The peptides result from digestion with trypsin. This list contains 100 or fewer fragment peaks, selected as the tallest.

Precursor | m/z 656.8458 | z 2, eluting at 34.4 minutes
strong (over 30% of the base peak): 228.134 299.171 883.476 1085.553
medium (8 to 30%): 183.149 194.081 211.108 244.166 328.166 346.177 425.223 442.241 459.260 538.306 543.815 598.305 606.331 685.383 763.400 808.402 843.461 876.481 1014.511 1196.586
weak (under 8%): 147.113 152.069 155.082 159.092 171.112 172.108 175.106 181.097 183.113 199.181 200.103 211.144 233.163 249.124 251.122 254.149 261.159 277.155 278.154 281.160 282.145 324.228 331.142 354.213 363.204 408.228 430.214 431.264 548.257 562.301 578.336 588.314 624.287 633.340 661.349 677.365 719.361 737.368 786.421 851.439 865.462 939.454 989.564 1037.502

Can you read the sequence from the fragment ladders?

The precursor is at m/z 656.8458, its charge is 2+, and its neutral mass is 1311.677 Da.

y series, C-terminal residue first, counted from water plus a proton (19.018):
y1 147.113: +128.095 = K
y2 278.154: +131.041 = M
y3 425.223: +147.069 = F
y4 538.306: +113.083 = L/I
y6 786.421: +248.115 = a gap that could be F + T
y7 883.476: +97.055 = P
y8 1014.511: +131.035 = M
y9 1085.553: +71.042 = A
Taking the last y ion from MH+ leaves 227.13 = a gap that could be A + R, or L/I + N, or Q + V

With a proton (1.007) as the starting point, the b ladder from the N-terminus reads:
b2 228.134: +227.127 = a gap that could be A + R, or L/I + N, or Q + V
b3 299.171: +71.037 = A
b4 430.214: +131.043 = M

Sequence with mass gaps: (227.127 Da)AMP(248.115 Da)LFMK. Read L as L or I.

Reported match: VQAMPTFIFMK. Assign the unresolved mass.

Gap 227.127 -> VQ (227.127)
Gap 248.115 -> TF (248.116)
The peptide's calculated mass is 1311.672 Da.

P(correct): 99%
Interpreted peaks: y1 147.11, internal QA-28 172.11, internal QA 200.10, b2-17 211.11, b2 228.13, internal FI-28 233.16, internal TF 249.12, internal FI 261.16, y2 278.15, b3-18 281.16, b3-17 282.15, b3 299.17, internal PTF-18 328.17, internal QAM 331.14, internal PTF 346.18, internal FIF 408.23, y3 425.22, b4 430.21, y7^2 442.24, internal PTFI 459.26, y4 538.31, y10-18^2 598.31, internal PTFIF 606.33, internal PTFIFM 737.37, y6 786.42, y7-18 865.46, y7 883.48, y8 1014.51, y9 1085.55, y10-17 1196.59